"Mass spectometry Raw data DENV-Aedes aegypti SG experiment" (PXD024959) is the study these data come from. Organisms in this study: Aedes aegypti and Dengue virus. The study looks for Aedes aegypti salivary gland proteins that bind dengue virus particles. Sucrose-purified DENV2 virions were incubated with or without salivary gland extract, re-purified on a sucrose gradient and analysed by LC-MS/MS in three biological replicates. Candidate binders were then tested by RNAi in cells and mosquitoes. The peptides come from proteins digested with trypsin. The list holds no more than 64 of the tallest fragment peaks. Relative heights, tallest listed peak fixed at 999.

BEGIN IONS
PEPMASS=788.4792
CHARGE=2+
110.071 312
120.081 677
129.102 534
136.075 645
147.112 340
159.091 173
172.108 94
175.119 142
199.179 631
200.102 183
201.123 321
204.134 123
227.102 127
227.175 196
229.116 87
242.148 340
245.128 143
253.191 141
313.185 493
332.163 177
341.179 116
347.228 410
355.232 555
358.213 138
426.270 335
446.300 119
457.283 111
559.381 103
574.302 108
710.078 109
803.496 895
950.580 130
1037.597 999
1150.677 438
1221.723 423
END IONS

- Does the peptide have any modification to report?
  No, none to report.

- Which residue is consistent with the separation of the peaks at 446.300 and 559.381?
  The two peaks differ by 113.081; this matches leucine or isoleucine (L/I), residue mass 113.084.

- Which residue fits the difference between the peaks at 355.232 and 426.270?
  Observed difference: 71.038. Matching residue: alanine (A). Residue mass: 71.037.

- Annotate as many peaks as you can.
  147.112 = y(1) +K, 347.228 = y(3) +SL, 446.300 = y(4) +V, 559.381 = y(5) +L, 803.496 = y(7) +PF, 950.580 = y(8) +F, 1037.597 = y(9) +S, 1150.677 = y(10) +I, 1221.723 = y(11) +A, 227.175 = b(2) +IL, 355.232 = b(3) +Q, 426.270 = b(4) +A, 129.102 = y(1)-H2O, 199.179 = a(2), 172.108 = int(QA-CO), 200.102 = int(QA), 201.123 = int(IS), 242.148 = int(LQ), 245.128 = int(FP), 313.185 = int(LQA), 358.213 = int(PFL), 120.081 = Imm-F

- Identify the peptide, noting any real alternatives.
  ILQAISFPFLVSLK - 0.99